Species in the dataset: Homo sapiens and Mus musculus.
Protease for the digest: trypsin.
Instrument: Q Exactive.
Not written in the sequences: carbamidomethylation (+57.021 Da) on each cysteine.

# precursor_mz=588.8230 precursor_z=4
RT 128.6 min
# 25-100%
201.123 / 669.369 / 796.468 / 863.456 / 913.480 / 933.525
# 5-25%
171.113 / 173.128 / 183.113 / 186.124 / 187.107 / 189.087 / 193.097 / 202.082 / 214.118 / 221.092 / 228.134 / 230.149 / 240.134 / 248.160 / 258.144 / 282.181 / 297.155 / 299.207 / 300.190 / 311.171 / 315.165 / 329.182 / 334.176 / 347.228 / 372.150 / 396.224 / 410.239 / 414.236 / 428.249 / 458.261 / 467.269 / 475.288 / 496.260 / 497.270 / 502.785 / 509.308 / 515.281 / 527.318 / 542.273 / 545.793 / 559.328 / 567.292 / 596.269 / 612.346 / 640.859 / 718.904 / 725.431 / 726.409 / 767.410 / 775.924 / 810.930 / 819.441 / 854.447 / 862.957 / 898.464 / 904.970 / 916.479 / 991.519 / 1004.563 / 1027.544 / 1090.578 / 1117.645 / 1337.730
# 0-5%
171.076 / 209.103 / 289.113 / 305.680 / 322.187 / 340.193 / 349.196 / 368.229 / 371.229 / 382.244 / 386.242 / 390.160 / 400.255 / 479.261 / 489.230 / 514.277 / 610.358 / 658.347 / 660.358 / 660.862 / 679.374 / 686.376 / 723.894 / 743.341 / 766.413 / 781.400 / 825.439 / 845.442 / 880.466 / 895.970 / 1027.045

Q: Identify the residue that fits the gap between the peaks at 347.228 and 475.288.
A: A residue mass of 128.059, that of glutamine (Q), matches the observed gap of 128.060.

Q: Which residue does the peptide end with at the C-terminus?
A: Lysine, i.e. K.

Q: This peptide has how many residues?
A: 23 amino acid residues.

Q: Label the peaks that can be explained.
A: y2 at 248.160 | y3 at 347.228 | y4 at 475.288 | y5 at 612.346 | y6 at 725.431 | y7 at 796.468 | y8 at 933.525 | y8++ at 467.269 | y9 at 1004.563 | y9++ at 502.785 | y10 at 1117.645 | y10++ at 559.328 | y11++ at 640.859 | y12 at 1337.730 | y12++ at 669.369 | y13++ at 718.904 | y14++ at 775.924 | y15++ at 819.441 | y16++ at 862.957 | y17++ at 913.480 | y19++ at 991.519 | y20++ at 1027.045 | b2 at 201.123 | b3 at 300.190 | b4 at 371.229 | b5 at 428.249 | b6 at 527.318 | b10 at 916.479 | y2-H2O at 230.149 | y4-NH3 at 458.261 | y12-H2O++ at 660.358 | y12-NH3++ at 660.862 | y14-NH3++ at 767.410 | y15-NH3++ at 810.930 | y16-NH3++ at 854.447 | y17-NH3++ at 904.970 | b2-H2O at 183.113 | b3-H2O at 282.181 | b5-H2O at 410.239 | b6-H2O at 509.308 | b7-H2O at 610.358 | b10-H2O at 898.464 | a2 at 173.128 | a5 at 400.255 | TS-H2O internal at 171.076 | VA internal at 171.113 | NV-CO internal at 186.124 | SV internal at 187.107 | TS internal at 189.087 | GY-CO internal at 193.097 | SN internal at 202.082 | AH internal at 209.103 | NV internal at 214.118 | GY internal at 221.092 | QV internal at 228.134 | SVA-H2O internal at 240.134 | SVA internal at 258.144 | SSN internal at 289.113 | QVT-H2O internal at 311.171 | SVAG internal at 315.165 | LAH internal at 322.187 | QVT internal at 329.182 | GYL internal at 334.176 | TSSN internal at 390.160 | y16++ isotope at 863.456 | y20++ isotope at 1027.544

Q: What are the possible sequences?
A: ISVAGVTSSNVGYLAHAIHQVTK
Match confidence: 99%
Lower-ranked matches: -

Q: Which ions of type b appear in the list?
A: b2, b3, b4, b5, b6 and b10.

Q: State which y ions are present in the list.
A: y2, y3, y4, y5, y6, y7, y8, y9, y10, y11, y12, y13, y14, y15, y16, y17, y19 and y20.

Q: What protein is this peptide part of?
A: Aspartate aminotransferase, mitochondrial (GOT2, P00505, Homo sapiens), residues 408 to 430.